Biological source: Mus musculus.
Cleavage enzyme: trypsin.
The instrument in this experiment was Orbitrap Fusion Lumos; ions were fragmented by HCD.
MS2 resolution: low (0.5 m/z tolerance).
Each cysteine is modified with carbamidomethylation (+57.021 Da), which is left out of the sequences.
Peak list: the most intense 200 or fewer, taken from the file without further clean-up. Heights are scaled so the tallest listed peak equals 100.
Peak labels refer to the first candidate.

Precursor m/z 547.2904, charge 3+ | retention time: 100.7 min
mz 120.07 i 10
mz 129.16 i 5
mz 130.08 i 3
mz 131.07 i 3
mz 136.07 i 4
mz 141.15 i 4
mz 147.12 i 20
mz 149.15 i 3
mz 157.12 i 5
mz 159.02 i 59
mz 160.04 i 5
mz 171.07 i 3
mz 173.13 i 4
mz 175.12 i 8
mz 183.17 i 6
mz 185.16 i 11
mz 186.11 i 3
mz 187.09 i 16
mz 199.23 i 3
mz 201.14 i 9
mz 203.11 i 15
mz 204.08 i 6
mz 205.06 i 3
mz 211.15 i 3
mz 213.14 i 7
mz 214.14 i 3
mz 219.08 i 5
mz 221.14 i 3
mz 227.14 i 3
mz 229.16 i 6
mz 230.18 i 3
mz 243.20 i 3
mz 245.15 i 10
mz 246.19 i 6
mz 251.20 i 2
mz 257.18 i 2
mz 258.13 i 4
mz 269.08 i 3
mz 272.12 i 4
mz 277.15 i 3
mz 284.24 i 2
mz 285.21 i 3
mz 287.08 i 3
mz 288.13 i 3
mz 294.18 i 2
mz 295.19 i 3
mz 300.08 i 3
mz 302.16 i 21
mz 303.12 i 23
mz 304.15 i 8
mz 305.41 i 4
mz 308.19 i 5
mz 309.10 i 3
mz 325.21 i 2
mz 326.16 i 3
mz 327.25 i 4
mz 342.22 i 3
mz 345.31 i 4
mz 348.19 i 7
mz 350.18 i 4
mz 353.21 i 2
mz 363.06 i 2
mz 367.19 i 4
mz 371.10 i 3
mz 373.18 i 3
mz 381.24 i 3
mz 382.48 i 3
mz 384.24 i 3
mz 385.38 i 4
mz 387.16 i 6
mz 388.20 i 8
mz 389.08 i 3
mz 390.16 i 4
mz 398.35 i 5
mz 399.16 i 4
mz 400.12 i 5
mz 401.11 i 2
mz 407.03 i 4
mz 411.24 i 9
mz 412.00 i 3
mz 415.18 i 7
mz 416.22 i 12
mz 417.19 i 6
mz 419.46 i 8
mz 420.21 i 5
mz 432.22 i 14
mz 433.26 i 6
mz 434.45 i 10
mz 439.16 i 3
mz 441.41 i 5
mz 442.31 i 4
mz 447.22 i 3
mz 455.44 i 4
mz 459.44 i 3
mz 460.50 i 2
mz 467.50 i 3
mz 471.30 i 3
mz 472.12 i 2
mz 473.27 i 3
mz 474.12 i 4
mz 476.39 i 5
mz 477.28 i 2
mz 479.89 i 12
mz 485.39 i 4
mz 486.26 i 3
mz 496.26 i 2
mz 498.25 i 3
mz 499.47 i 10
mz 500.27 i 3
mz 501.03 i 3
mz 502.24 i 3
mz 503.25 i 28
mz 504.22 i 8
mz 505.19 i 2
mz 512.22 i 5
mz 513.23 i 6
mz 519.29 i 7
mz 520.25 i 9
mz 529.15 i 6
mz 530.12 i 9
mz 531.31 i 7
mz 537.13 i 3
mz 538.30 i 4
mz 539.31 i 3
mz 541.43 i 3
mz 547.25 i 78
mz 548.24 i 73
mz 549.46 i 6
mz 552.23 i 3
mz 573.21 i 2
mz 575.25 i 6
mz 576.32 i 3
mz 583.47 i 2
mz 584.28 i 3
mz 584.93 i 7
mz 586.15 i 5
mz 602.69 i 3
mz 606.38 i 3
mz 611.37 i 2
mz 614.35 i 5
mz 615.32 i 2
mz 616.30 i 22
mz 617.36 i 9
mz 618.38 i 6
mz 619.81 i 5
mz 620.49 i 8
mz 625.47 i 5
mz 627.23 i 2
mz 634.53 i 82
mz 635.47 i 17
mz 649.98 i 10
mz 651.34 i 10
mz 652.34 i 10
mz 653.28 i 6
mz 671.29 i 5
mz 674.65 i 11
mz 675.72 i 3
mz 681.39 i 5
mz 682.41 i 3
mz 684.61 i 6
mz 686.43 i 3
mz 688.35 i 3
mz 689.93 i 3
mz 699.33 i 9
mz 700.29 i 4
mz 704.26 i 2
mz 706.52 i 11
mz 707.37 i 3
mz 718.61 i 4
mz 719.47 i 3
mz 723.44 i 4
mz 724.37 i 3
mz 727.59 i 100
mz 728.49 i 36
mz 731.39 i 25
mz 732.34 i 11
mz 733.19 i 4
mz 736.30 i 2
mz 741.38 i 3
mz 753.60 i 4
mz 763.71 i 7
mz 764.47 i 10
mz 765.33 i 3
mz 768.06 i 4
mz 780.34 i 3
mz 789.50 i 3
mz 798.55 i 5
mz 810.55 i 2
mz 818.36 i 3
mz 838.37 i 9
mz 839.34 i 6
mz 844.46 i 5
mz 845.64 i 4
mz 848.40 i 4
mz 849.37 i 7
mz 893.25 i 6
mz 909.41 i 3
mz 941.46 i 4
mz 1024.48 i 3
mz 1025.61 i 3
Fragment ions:
y1 +R: 175.12
y3 +QE: 432.22
y4 +A: 503.25
y5 +L: 616.30
y6 +D: 731.39
y7 +L: 844.46
y8 +P: 941.46
y11++ +GRL: 634.53
y12++ +W: 727.59
b2 +DA: 187.09
b3 +W: 373.18
b6 +GRL: 699.33
b9 +PLD: 1024.48
immonium W: 159.02
y4 M+1: 504.22
y5 M+1: 617.36
b6 M+1: 700.29
y6 M+1: 732.34
b9 M+1: 1025.61
Peptide candidates:
#1 DAWGRLPLDLAQER: confident
PTMs: none | Elemental formula: C72H114N22O22 | Precursor mass error: +1.0 ppm | Bonds covered: 9 of 13 | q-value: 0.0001 | Measured neutral mass: 1638.849 Da | Residues whose order the peaks leave open: D1-A2, G4-L6, Q12-E13